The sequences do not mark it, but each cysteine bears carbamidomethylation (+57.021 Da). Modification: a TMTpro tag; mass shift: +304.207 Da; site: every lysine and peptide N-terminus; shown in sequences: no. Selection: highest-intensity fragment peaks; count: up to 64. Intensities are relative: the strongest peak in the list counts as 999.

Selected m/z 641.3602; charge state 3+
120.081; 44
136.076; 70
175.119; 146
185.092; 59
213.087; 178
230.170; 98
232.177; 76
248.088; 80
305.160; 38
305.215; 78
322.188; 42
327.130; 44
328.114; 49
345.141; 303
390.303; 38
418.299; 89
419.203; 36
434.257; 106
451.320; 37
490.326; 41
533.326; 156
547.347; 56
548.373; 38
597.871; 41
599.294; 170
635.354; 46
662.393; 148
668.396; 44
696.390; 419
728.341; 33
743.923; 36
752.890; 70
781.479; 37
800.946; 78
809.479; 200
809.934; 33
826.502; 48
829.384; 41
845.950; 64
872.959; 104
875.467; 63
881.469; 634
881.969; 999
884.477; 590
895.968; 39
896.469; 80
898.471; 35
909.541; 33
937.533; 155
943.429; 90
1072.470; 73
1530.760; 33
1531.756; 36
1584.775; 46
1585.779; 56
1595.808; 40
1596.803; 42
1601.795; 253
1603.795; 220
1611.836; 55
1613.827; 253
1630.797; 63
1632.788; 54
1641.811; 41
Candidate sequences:
1. LKENTEYNFR (near certain, 99%)
Monoisotopic mass: 1921.0555 Da; Precursor mass error: +1.7 ppm; Measured neutral mass: 1921.059 Da
Identified fragments: 175.119 is y1, 322.188 is y2, 599.294 is y4, 728.341 is y5, 829.384 is y6, 943.429 is y7, 1072.470 is y8, 752.890 is y9^2, 418.299 is b1, 490.326 is b3^2, 547.347 is b4^2, 597.871 is b5^2, 662.393 is b6^2, 743.923 is b7^2, 800.946 is b8^2, 305.160 is y2-17, 419.203 is y3-17, 390.303 is a1, 635.354 is precursor-18^3, 120.081 is immonium F, 136.076 is immonium Y, 305.215 is whole tag

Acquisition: This one is from Mus musculus. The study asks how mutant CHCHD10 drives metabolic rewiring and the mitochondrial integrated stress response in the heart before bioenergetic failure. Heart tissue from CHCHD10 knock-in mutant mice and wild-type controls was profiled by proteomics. Conditions of this sample: material: heart. Proteolytic enzyme: trypsin. Fragmentation by HCD; spectra measured on Orbitrap Fusion Lumos.